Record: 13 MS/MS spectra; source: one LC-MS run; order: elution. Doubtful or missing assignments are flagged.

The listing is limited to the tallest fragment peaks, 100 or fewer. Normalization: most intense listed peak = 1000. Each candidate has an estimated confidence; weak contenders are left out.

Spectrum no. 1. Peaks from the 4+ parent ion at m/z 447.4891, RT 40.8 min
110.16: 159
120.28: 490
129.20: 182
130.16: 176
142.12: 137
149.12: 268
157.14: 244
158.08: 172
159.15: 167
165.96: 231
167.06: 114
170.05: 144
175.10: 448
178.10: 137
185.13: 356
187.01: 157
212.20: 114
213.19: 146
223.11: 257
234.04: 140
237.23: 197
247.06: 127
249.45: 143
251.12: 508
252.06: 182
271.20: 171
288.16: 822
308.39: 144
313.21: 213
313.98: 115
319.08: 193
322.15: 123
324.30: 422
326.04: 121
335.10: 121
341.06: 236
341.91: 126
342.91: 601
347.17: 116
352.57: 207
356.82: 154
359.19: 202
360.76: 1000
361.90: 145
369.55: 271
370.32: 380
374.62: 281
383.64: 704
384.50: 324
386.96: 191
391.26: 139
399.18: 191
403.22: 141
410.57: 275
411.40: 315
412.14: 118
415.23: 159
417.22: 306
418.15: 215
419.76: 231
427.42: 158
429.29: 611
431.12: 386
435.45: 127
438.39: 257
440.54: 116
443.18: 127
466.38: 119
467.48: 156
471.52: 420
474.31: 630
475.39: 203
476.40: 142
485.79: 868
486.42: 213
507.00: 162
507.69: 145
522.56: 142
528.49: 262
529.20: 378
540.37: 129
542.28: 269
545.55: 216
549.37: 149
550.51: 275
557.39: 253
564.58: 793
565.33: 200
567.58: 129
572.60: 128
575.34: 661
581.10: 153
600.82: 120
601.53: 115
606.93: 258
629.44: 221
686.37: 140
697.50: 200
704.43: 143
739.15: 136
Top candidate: LHLHGAHFGIETGELR
Probability: 0.99
Precursor mass error: -0.1 ppm
Assigned peaks: y1 (175.10); y2 (288.16); y3 (417.22); y4 (474.31); y5 (575.34); y6 (704.43); b2 (251.12); b7^2 (383.64); b9^2 (485.79); b9^3 (324.30); b10^2 (542.28); a2 (223.11); y4 isotope (475.39)

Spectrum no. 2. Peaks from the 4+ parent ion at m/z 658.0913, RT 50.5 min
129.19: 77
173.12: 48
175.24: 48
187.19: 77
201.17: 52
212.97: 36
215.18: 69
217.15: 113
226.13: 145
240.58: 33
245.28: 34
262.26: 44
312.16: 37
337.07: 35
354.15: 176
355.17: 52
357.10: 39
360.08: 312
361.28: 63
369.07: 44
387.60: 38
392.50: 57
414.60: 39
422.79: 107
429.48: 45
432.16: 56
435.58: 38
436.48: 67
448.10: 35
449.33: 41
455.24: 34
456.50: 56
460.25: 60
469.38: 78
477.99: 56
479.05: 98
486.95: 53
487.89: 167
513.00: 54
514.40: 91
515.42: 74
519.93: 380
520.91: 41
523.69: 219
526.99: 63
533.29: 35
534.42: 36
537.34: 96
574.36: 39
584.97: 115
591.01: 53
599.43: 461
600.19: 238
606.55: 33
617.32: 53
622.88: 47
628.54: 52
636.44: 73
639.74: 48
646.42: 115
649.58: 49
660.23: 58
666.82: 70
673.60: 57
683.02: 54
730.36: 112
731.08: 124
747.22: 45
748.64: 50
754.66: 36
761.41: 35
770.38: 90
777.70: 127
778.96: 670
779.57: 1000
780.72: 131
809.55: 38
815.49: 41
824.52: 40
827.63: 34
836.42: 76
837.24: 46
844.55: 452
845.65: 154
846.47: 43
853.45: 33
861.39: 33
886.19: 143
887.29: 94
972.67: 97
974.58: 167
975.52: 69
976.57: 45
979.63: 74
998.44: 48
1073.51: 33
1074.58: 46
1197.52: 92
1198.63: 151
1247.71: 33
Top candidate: ADITC(+57.02)NKNGVPFDPQKPTITSGIR
Probability: 0.99
Precursor mass error: +1.2 ppm; Species: Methylorubrum extorquens
Assigned peaks: y1 (175.24); y6 (646.42); y8 (844.55); y8^2 (422.79); y9 (972.67); y11 (1197.52); y11^2 (599.43); y14^2 (778.96); y14^3 (519.93); y21^3 (777.70); b2 (187.19); b9 (974.58); b9^2 (487.89); b10 (1073.51); b10^2 (537.34); y13^2 or y7-NH3 (730.36); y14-H2O^2 or y14-NH3^2 (770.38); y8 isotope (845.65); b9 isotope (975.52)

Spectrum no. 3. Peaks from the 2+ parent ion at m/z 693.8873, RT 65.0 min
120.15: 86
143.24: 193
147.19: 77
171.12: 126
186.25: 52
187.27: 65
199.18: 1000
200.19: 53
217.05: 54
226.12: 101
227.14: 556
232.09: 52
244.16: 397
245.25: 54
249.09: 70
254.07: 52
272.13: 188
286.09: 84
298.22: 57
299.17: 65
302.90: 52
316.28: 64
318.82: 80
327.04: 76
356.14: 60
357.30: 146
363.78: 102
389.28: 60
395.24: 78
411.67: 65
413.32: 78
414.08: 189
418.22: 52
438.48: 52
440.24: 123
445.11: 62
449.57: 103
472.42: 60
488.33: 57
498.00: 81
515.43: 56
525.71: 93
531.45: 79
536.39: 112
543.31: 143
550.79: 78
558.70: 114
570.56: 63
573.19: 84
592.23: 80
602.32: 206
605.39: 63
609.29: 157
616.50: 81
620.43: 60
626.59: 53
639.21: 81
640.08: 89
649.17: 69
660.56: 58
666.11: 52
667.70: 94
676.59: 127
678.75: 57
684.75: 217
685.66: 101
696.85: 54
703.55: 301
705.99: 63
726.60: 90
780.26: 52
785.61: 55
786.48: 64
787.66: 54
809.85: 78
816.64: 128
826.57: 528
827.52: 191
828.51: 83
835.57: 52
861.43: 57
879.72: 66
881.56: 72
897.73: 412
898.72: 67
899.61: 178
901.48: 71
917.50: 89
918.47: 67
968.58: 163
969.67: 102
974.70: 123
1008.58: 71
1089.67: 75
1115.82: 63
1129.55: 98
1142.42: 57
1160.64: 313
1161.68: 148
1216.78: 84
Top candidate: LIADGTITGGMIPK
Probability: 0.99
Precursor mass error: +0.9 ppm; Species: Methylorubrum extorquens
Assigned peaks: y1 (147.19); y2 (244.16); y3 (357.30); y4 (488.33); y6 (602.32); y7 (703.55); y8 (816.64); y9 (917.50); y10 (974.70); y11 (1089.67); y12 (1160.64); b2 (227.14); b3 (298.22); b4 (413.32); b8 (785.61); b10 (899.61); y2-H2O (226.12); b4-H2O (395.24); b10-H2O (881.56); a2 (199.18); a6 (543.31); y9 isotope (918.47); y12 isotope (1161.68)

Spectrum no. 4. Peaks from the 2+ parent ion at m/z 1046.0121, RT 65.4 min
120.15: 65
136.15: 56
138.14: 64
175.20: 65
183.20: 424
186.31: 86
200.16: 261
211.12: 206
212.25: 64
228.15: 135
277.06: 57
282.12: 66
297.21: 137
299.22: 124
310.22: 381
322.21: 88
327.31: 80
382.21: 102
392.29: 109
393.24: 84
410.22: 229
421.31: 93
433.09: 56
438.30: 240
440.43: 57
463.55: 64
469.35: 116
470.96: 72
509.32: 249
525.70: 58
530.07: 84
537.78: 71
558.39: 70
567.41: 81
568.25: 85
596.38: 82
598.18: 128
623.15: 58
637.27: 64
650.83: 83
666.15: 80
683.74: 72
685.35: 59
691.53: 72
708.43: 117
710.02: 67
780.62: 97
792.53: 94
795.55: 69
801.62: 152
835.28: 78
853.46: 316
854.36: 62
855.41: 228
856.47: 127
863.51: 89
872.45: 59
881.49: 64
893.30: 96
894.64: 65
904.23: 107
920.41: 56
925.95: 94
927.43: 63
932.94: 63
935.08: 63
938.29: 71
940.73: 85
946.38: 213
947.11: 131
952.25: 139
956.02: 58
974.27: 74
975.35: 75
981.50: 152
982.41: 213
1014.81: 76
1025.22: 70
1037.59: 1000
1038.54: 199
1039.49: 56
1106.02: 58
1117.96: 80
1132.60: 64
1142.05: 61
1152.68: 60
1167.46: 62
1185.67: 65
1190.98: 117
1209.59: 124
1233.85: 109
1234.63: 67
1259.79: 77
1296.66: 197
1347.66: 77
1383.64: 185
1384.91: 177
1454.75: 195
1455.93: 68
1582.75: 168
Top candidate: AQPIVQASSGDPSPSAEFFR
Probability: 0.99
Precursor mass error: +1.3 ppm
Assigned peaks: y1 (175.20); y2 (322.21); y3 (469.35); y4 (598.18); y7 (853.46); y10 (1152.68); y11 (1209.59); y12 (1296.66); y13 (1383.64); y14 (1454.75); y15 (1582.75); b2 (200.16); b3 (297.21); b4 (410.22); b5 (509.32); b6 (637.27); b7 (708.43); b8 (795.55); b2-NH3 (183.20); b4-H2O (392.29); b7-NH3 (691.53); a4 (382.21); imm F (120.15); y7 isotope (854.36); y14 isotope (1455.93)

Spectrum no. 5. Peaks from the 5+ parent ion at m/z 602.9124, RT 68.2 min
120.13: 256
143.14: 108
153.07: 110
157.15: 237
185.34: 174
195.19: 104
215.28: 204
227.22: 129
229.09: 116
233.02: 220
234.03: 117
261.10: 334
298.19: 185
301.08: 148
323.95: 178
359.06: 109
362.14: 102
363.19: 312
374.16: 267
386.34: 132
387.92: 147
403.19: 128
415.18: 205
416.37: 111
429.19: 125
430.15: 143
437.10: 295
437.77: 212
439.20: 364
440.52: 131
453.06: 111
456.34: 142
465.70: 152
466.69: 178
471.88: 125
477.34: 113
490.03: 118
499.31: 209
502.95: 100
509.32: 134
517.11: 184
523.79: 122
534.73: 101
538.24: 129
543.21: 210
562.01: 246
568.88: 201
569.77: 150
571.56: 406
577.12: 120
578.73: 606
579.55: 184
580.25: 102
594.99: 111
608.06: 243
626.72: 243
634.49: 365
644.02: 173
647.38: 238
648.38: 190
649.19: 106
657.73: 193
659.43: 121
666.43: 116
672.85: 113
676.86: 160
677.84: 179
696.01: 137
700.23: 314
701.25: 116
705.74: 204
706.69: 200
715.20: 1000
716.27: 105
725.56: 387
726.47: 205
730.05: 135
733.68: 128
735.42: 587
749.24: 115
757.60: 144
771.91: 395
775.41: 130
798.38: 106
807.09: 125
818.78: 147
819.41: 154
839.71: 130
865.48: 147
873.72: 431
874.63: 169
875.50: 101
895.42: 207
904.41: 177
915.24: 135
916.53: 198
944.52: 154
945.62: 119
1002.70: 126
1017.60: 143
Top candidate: NPAELPHRELGVDIALEC(+57.02)TGIFTSKDK
Probability: 0.85
Precursor mass error: +0.9 ppm
Assigned peaks: y4 (477.34); y6 (725.56); y8 (895.42); y13^2 (735.42); b11^2 (608.06); b12^2 (657.73); b13^2 (715.20); b15^2 (807.09); y5 or y10^2 (578.73); imm F (120.13); y6 isotope (726.47)

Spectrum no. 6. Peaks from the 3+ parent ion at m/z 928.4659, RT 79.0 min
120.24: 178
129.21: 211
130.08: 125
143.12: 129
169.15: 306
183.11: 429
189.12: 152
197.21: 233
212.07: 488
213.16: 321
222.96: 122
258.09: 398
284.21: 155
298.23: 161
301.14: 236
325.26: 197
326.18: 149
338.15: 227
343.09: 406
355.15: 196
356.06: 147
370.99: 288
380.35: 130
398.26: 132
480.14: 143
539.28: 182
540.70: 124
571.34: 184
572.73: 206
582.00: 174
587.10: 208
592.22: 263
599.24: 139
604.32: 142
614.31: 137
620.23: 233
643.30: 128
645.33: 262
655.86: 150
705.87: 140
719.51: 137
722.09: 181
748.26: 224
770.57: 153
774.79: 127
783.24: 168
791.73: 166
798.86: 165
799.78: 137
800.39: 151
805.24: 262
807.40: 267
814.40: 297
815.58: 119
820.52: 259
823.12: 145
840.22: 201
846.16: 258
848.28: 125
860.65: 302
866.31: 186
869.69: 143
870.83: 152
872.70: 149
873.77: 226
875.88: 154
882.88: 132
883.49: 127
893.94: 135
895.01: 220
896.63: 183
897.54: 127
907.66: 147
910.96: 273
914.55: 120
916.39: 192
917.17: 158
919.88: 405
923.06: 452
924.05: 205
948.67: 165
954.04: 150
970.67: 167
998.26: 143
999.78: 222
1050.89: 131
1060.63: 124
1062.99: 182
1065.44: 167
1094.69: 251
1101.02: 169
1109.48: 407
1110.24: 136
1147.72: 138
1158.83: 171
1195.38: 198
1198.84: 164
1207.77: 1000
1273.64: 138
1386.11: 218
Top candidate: EAGLPVTC(+57.02)GVSVNNLVLNEGDIGHYR
Probability: 0.90
Precursor mass error: +1.8 ppm
Assigned peaks: y2 (338.15); y5 (645.33); y9 (1060.63); y14^2 (807.40); y20^2 (1109.48); y21^2 (1158.83); b3 (258.09); b18^2 (919.88); b2-H2O (183.11); y7-NH3 or a8 (800.39)

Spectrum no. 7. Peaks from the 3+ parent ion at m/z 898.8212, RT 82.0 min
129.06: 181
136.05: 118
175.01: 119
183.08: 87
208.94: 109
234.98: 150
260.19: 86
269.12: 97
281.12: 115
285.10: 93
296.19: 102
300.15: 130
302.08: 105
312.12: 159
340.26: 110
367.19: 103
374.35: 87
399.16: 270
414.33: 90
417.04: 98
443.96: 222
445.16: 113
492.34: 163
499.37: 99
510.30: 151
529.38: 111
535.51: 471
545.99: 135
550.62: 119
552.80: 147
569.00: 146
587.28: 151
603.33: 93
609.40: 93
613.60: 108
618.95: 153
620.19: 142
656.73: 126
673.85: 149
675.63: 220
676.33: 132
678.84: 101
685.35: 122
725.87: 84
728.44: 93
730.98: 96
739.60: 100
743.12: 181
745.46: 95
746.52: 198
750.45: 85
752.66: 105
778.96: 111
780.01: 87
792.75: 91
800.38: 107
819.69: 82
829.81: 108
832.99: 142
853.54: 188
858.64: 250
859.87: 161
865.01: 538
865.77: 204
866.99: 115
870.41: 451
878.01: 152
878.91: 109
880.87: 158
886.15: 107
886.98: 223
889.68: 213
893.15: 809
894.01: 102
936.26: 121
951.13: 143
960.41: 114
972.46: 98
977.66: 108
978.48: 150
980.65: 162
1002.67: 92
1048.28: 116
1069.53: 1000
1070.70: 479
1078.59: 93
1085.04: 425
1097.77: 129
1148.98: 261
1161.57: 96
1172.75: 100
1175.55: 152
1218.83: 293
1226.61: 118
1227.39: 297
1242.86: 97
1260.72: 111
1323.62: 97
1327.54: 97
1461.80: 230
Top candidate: NKGVQPLLDAVVDYLPSPADRGEIK
Probability: 0.99
Precursor mass error: +1.1 ppm; Species: Methylorubrum extorquens
Assigned peaks: y2 (260.19); y9 (972.46); y10 (1069.53); y10^2 (535.51); y13^2 (730.98); y16^2 (865.01); y20^2 (1085.04); y21^2 (1148.98); y23^2 (1226.61); b3 (300.15); b4 (399.16); b13^2 (675.63); y1-H2O (129.06); precursor-H2O^3 (893.15); imm Y (136.05); y10 isotope (1070.70)

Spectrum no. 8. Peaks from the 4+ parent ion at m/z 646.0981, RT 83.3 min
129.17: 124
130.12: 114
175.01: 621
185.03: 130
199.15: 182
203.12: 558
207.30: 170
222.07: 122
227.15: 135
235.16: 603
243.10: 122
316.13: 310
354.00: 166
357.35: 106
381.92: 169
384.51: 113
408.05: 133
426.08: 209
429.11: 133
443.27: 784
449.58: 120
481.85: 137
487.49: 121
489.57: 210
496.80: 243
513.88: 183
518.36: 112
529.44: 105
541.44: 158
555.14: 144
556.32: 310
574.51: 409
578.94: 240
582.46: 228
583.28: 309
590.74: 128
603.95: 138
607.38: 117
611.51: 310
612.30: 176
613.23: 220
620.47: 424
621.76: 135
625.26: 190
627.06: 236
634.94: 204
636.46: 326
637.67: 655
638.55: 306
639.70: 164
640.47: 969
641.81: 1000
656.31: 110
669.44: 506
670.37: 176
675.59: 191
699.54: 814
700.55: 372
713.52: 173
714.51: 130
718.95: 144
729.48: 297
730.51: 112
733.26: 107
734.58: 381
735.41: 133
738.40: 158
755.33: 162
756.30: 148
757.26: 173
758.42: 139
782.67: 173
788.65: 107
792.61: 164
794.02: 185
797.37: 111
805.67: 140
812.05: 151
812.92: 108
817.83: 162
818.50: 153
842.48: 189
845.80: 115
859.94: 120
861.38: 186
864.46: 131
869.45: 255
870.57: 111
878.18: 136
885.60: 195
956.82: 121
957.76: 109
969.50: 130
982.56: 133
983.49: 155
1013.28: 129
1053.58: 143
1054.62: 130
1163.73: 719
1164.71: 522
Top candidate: MALIEGVFHADPHPGNLLILPGNR
Probability: 0.99
Precursor mass error: -0.1 ppm
Assigned peaks: y4 (443.27); y5 (556.32); y6 (669.44); y11 (1163.73); y13^2 (699.54); y15^2 (792.61); y16^3 (574.51); b2 (203.12); b3 (316.13); y1 or a2 (175.01); y6 isotope (670.37); y11 isotope (1164.71)

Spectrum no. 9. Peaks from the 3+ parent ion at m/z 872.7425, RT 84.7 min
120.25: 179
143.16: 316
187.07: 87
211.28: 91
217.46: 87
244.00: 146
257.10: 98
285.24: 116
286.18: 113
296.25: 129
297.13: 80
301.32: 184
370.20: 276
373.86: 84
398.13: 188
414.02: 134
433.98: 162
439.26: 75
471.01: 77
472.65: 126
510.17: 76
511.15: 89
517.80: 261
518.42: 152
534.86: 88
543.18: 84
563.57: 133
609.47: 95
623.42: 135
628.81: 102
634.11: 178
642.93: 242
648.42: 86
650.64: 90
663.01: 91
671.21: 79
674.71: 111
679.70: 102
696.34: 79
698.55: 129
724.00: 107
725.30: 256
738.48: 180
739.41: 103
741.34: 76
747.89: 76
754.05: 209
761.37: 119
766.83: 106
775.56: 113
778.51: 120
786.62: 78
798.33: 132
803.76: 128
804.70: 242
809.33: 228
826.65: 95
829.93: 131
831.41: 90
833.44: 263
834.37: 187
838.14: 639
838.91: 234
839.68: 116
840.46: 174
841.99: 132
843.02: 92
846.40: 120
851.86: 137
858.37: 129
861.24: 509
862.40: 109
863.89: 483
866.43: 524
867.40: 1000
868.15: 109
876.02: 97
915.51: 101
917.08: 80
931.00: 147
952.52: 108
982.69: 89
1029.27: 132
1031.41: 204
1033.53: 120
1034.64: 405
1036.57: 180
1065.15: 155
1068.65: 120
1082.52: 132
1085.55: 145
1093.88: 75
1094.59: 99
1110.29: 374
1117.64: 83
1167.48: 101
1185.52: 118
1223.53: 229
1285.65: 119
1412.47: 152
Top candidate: GIGGIFYDYHWTGDPQADLAYTR
Probability: 0.99
Precursor mass error: -0.9 ppm
Assigned peaks: y3 (439.26); y4 (510.17); y5 (623.42); y6 (738.48); y7 (809.33); y9 (1034.64); y17^2 (1036.57); y18^2 (1110.29); y21^2 (1223.53); b4 (285.24); b5 (398.13); b15^2 (840.46); a2 (143.16); imm F (120.25); y6 isotope (739.41)

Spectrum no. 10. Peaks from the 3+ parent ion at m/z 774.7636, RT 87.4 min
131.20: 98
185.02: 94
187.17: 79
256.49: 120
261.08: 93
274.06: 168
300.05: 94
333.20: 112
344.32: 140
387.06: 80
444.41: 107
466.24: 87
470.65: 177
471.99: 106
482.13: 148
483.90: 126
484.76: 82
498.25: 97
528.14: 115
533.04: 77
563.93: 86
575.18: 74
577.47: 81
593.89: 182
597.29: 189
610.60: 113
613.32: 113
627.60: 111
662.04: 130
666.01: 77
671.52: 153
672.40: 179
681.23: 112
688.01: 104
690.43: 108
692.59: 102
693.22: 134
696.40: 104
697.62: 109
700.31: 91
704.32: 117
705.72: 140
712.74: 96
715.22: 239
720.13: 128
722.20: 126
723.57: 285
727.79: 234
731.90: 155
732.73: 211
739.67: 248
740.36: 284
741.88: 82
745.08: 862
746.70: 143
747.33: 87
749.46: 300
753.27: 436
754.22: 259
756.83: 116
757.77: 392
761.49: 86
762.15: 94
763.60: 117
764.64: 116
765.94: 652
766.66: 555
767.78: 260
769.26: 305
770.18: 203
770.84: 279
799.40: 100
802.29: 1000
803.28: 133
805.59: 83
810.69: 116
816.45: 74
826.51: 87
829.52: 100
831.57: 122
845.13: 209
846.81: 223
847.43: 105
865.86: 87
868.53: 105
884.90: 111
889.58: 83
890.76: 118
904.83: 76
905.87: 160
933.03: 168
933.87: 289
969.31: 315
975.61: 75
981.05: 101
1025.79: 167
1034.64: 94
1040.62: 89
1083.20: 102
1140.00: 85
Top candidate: ANLNTPEKVSVGLTQAINPVTR
Probability: 0.40
Assigned peaks: y17^2 (904.83); b7 (740.36); b8 (868.53); b11^2 (577.47)

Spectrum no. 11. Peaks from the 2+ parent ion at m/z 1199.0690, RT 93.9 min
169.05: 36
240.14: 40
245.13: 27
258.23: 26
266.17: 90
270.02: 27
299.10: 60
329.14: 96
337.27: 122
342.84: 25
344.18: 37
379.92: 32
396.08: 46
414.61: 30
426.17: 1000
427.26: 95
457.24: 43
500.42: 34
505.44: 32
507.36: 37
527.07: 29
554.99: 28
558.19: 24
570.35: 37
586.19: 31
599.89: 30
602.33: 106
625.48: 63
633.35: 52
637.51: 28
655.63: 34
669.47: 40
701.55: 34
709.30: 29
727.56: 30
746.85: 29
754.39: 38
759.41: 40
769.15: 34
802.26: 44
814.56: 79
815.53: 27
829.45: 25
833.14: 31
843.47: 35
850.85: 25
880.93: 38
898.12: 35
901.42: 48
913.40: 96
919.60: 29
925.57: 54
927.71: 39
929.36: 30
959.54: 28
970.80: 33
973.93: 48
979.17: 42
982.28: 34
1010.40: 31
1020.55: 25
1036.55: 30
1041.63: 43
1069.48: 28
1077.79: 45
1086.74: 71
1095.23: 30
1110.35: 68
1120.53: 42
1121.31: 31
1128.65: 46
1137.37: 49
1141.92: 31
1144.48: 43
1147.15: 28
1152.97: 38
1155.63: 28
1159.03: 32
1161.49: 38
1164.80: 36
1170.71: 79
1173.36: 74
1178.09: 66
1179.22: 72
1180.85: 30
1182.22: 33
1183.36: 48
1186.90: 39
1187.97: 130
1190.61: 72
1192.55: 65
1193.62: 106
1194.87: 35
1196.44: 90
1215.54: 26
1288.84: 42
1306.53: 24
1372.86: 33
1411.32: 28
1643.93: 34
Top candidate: LVDELEDVLNSPTETGSGDPPAAA
Probability: 0.90
Precursor mass error: +0.1 ppm; Species: Methylorubrum extorquens
Assigned peaks: y4 (329.14); y5 (426.17); y10 (843.47); b4 (457.24); b5 (570.35); b8 (913.40); b12-H2O (1306.53); y5 isotope (427.26)

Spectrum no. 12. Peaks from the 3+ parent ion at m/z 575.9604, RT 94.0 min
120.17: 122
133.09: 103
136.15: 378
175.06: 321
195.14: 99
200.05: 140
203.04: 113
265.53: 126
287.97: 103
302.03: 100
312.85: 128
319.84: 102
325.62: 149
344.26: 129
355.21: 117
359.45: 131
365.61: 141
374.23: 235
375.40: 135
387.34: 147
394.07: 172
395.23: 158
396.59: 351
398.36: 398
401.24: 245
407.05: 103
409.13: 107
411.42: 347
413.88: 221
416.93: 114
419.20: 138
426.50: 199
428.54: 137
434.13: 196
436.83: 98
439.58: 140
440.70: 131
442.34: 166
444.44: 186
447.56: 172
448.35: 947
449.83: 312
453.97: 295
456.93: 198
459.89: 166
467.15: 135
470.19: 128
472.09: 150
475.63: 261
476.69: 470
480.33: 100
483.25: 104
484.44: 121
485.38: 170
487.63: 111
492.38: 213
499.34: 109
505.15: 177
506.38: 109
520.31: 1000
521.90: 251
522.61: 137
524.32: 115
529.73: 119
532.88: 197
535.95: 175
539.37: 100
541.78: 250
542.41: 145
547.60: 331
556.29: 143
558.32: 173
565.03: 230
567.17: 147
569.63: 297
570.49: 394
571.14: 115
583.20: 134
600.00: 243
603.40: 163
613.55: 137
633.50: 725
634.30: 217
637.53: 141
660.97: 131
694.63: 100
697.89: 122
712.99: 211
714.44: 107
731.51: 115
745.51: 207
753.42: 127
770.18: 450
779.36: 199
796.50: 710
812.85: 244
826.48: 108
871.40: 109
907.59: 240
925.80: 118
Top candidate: AMQTDALAQYLTLMR
Probability: 0.99
Precursor mass error: +0.2 ppm
Assigned peaks: y3 (419.20); y4 (520.31); y5 (633.50); y6 (796.50); b2 (203.04); b7 (731.51); b10^2 (547.60); y1 or a2 (175.06); imm Y (136.15); y5 isotope (634.30)

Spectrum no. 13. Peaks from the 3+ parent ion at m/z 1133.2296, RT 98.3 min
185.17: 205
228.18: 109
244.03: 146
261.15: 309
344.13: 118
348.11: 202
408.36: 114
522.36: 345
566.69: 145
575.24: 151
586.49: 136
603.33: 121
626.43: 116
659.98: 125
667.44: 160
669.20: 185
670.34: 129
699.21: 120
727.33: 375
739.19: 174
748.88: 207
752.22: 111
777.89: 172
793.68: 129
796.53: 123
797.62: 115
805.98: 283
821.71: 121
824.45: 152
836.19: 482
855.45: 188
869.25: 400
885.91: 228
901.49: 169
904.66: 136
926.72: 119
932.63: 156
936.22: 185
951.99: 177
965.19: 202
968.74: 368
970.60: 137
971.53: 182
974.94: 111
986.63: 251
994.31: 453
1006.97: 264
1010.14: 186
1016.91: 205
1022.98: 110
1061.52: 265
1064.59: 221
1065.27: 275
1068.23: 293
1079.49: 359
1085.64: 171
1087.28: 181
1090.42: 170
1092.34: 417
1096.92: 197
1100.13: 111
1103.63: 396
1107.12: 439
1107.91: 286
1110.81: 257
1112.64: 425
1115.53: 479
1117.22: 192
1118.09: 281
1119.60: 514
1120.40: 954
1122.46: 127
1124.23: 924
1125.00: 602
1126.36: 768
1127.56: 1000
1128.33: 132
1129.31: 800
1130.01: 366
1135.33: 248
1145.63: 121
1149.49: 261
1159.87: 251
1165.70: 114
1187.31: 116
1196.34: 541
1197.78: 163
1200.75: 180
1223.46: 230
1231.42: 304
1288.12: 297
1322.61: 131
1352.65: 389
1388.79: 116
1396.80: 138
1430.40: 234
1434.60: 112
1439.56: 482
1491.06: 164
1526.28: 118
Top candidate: YALALYELAHDQGQVDDVAKNLDAFDALYR
Probability: 0.90
Precursor mass error: +1.3 ppm; Species: Methylorubrum extorquens
Assigned peaks: y4 (522.36); y7 (855.45); y8 (970.60); y10 (1197.78); y12 (1396.80); y14^2 (805.98); y22^2 (1231.42); y23^2 (1288.12); b3 (348.11); b7 (824.45); b10 (1145.63); b12 (1388.79); b17^2 (951.99)

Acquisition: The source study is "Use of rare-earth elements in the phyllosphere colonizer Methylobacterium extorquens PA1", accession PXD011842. Sample: Methylorubrum extorquens PA1. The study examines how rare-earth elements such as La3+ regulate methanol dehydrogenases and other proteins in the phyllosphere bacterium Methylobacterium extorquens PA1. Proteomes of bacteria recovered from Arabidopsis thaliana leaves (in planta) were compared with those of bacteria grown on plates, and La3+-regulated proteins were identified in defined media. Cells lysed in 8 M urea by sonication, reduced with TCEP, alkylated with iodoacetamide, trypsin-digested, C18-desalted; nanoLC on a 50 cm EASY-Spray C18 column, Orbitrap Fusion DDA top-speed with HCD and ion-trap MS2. Sample details: strain: PA1; material: bacterial cells; setting: in planta (Arabidopsis thaliana phyllosphere). Digestion enzyme: trypsin. The spectra come from Orbitrap Fusion, and fragmentation was by HCD. Low-resolution MS/MS; allow 0.5 m/z on fragment masses.